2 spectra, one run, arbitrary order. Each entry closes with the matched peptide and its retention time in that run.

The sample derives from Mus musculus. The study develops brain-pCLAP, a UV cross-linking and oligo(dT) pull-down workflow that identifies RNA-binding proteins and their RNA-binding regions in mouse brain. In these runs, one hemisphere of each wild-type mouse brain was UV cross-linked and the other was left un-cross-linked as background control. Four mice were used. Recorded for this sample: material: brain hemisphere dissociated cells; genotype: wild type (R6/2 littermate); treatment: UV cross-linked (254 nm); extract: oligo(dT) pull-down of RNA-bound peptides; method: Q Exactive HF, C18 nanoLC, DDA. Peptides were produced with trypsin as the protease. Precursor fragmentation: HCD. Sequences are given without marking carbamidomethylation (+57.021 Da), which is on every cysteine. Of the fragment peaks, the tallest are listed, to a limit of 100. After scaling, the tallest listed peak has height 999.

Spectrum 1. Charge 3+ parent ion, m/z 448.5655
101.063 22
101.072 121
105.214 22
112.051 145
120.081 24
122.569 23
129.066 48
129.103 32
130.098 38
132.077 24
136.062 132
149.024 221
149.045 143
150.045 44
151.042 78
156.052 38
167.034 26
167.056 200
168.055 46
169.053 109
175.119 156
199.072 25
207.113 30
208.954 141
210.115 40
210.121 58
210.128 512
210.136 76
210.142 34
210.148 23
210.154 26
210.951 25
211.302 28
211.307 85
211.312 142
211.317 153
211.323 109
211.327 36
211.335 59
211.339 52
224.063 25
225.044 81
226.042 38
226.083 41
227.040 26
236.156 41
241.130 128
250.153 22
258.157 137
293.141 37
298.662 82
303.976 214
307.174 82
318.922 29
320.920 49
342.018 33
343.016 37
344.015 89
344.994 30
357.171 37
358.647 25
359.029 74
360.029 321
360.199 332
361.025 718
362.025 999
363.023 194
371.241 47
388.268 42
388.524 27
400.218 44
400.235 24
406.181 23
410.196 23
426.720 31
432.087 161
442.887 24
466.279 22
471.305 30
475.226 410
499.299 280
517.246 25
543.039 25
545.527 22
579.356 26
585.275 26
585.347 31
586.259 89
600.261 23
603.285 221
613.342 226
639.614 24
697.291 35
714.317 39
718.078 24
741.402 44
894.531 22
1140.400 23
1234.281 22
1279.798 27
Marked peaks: imm(Q) (101.072); y1 (175.119); b2-NH3 (241.130); b4(2+) (250.153); b2 (258.157); b5-NH3(2+) (298.662); b5(2+) (307.174); y3 (360.199); b3 (371.241); b7-NH3(2+) (426.720); precursor-NH3(3+) (442.887); a4 (471.305); y4 (475.226); b4 (499.299); a5 (585.347); y5-NH3 (586.259); y5 (603.285); b5 (613.342); y6-NH3 (714.317); b6 (741.402)
ID: TRLQNQQN[Deamidated]GQR (0.99)
Eluted at 8.8 min

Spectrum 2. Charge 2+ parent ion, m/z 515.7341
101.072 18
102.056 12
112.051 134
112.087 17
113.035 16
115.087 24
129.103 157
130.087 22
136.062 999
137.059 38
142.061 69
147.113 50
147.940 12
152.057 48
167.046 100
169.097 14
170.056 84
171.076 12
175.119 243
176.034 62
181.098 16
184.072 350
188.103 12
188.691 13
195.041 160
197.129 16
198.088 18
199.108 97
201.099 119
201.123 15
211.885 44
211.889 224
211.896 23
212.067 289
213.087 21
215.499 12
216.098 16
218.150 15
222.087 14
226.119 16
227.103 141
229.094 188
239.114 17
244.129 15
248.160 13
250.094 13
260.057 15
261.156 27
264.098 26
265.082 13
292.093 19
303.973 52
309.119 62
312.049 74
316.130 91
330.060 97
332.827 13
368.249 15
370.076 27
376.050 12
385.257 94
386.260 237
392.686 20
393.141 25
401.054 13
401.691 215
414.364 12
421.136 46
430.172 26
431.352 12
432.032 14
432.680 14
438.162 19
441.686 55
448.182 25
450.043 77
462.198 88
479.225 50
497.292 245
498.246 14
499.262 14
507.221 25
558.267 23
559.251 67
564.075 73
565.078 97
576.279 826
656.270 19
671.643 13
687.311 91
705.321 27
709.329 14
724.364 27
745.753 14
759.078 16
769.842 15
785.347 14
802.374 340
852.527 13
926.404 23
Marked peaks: imm(E) (102.056); y1-H2O (129.103); y1-NH3 (130.087); y1 (147.113); a2 (201.099); b2-NH3 (212.067); b2 (229.094); y2-NH3 (244.129); y2 (261.156); b3-NH3 (309.119); y6-H2O(2+) (392.686); y6(2+) (401.691); internal PW[Dioxidation]N (430.172); b4-NH3 (438.162); y3-NH3 (462.198); y3 (479.225); precursor-NH3(2+) (507.221); y4-H2O (558.267); y4-NH3 (559.251); y4 (576.279); internal PEPW[Dioxidation]N (656.270); y5-H2O (687.311); y5 (705.321); y6-NH3 (785.347); y6 (802.374)
ID: NNPEPW[Dioxidation]NK (0.90)
Eluted at 19.4 min